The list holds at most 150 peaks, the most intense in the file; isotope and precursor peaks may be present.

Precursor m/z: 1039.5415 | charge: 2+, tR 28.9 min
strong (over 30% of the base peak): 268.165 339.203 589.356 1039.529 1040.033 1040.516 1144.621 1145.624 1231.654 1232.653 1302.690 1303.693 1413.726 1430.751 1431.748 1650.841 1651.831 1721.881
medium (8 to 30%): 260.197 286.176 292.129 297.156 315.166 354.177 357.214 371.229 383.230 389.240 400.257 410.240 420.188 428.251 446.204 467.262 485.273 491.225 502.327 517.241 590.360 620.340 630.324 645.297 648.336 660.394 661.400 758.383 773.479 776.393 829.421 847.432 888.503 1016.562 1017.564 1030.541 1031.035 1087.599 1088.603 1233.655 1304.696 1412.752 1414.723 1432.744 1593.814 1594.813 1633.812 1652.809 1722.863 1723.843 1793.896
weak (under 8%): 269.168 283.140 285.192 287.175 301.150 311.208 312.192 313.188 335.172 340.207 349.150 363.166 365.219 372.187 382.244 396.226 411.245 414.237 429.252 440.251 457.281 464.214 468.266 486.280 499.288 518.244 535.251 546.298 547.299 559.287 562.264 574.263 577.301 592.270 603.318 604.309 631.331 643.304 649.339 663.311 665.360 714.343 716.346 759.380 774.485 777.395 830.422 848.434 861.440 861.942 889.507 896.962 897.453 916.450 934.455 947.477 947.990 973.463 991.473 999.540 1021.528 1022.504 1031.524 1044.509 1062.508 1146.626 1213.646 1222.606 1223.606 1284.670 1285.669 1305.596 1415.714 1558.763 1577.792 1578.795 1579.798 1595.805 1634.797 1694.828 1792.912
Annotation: 260.197 y(2) | 389.240 y(3) | 502.327 y(4) | 589.356 y(5) | 660.394 y(6) | 773.479 y(7) | 888.503 y(8) | 1016.562 y(9) | 1087.599 y(10) | 1144.621 y(11) | 1231.654 y(12) | 1302.690 y(13) | 1430.751 y(14) | 1593.814 y(15) | 1650.841 y(16) | 1721.881 y(17) | 861.440 y(17) 2+ | 1792.912 y(18) | 896.962 y(18) 2+ | 947.477 y(19) 2+ | 286.176 b(3) | 357.214 b(4) | 428.251 b(5) | 485.273 b(6) | 648.336 b(7) | 776.393 b(8) | 847.432 b(9) | 934.455 b(10) | 371.229 y(3)-H2O | 999.540 y(9)-NH3 | 1213.646 y(12)-H2O | 1284.670 y(13)-H2O | 1412.752 y(14)-H2O | 1413.726 y(14)-NH3 | 1633.812 y(16)-NH3 | 268.165 b(3)-H2O | 339.203 b(4)-H2O | 410.240 b(5)-H2O | 467.262 b(6)-H2O | 630.324 b(7)-H2O | 758.383 b(8)-H2O | 829.421 b(9)-H2O | 916.450 b(10)-H2O | 1044.509 b(12)-H2O | 1558.763 b(17)-H2O | 400.257 a(5) | 457.281 a(6) | 620.340 a(7) | 1030.541 prec-H2O 2+ | 292.129 internal YQ | 301.150 internal TAAG | 349.150 internal GYQ | 363.166 internal YQA | 420.188 internal AGYQ | 269.168 b(3)-H2O 13C | 340.207 b(4)-H2O 13C | 411.245 b(5)-H2O 13C | 429.252 b(5) 13C | 468.266 b(6)-H2O 13C | 486.280 b(6) 13C | 590.360 y(5) 13C | 631.331 b(7)-H2O 13C | 649.339 b(7) 13C | 661.400 y(6) 13C | 759.380 b(8)-H2O 13C | 774.485 y(7) 13C | 777.395 b(8) 13C | 830.422 b(9)-H2O 13C | 848.434 b(9) 13C | 861.942 y(17) 2+ 13C | 889.507 y(8) 13C | 1017.564 y(9) 13C | 1031.035 prec-H2O 2+ 13C | 1088.603 y(10) 13C | 1145.624 y(11) 13C | 1146.626 y(11) 13C2 | 1232.653 y(12) 13C | 1233.655 y(12) 13C2 | 1285.669 y(13)-H2O 13C | 1303.693 y(13) 13C | 1304.696 y(13) 13C2 | 1414.723 y(14)-NH3 13C | 1415.714 y(14)-NH3 13C2 | 1431.748 y(14) 13C | 1432.744 y(14) 13C2 | 1594.813 y(15) 13C | 1595.805 y(15) 13C2 | 1651.831 y(16) 13C
Best candidate: ALTAAGYQASGAQDLASLELK
Match confidence: almost certain
Formula: C90H148N24O32 | Precursor mass error: -0.3 ppm | Explained intensity: 76% | Bond coverage: 18 of 20 | Species: Myxococcus xanthus

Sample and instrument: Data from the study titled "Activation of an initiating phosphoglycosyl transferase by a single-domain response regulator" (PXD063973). The sample was taken from Myxococcus xanthus DK 1622. Conditions of this sample: strain: DK1622 background; material: cells. Protease: trypsin. Instrument = Orbitrap Exploris 480; fragmentation = HCD.